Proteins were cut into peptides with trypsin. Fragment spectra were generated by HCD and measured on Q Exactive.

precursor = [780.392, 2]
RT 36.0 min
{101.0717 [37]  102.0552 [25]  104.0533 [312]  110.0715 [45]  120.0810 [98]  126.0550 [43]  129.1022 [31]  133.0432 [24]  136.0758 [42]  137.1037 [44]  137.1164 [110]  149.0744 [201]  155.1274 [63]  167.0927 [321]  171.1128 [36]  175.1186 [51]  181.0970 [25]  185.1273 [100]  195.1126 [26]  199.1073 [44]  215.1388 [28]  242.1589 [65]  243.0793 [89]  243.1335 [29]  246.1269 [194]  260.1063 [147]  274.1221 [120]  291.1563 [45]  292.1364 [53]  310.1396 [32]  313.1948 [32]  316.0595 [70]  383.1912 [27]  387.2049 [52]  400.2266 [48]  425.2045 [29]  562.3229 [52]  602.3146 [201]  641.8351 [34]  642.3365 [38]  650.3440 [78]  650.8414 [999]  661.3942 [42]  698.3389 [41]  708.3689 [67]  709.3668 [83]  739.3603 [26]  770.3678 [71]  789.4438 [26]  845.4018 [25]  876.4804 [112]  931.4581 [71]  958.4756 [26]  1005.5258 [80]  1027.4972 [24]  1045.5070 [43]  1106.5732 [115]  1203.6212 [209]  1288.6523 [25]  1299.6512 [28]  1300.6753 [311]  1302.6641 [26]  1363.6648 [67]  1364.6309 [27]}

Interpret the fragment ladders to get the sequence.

Precursor m/z 780.392, charge 2+, neutral mass 1558.769 Da.

y-ion ladder, read starting at the C-terminus, from H2O plus a proton (19.018):
y1 185.1273: +166.1095 = R(+10.01)
y 562.3229: +377.1956 = unidentified residues
y 661.3942: +99.0713 = V
y 789.4438: +128.0496 = Q
y 876.4804: +87.0366 = S
y 1005.5258: +129.0454 = E
y 1106.5732: +101.0474 = T
y 1203.6212: +97.0480 = P
y 1300.6753: +97.0541 = P
The whole peptide (MH+) lies 259.10 above the last y ion, matching a gap consistent with C(+57.02) + V, or M + Q

Reading, N- to C-terminus: <gap 259.10>PPTESQV<gap 377.1956>R(+10) (unresolved stretches are given as masses).

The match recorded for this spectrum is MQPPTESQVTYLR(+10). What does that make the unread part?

Gap 259.10 -> MQ (259.099)
Gap 377.1956 -> TYL (377.195)
Total: 1558.769 Da calculated, 1558.769 Da from the precursor.

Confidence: almost certain, 99%
Peak labels: 101.0717: imm Q; 102.0552: imm E; 104.0533: imm M; 136.0758: imm Y; 171.1128: PT-CO internal; 181.0970: PT-H2O internal; 185.1273: y1; 195.1126: PP internal; 199.1073: PT internal; 243.0793: b2-NH3; 260.1063: b2; 425.2045: PPTE internal; 562.3229: y4; 602.3146: y10^2+; 641.8351: y11-H2O^2+; 642.3365: y11-H2O^2+ isotope; 650.8414: y11^2+; 661.3942: y5; 789.4438: y6; 876.4804: y7; 1005.5258: y8; 1106.5732: y9; 1203.6212: y10; 1300.6753: y11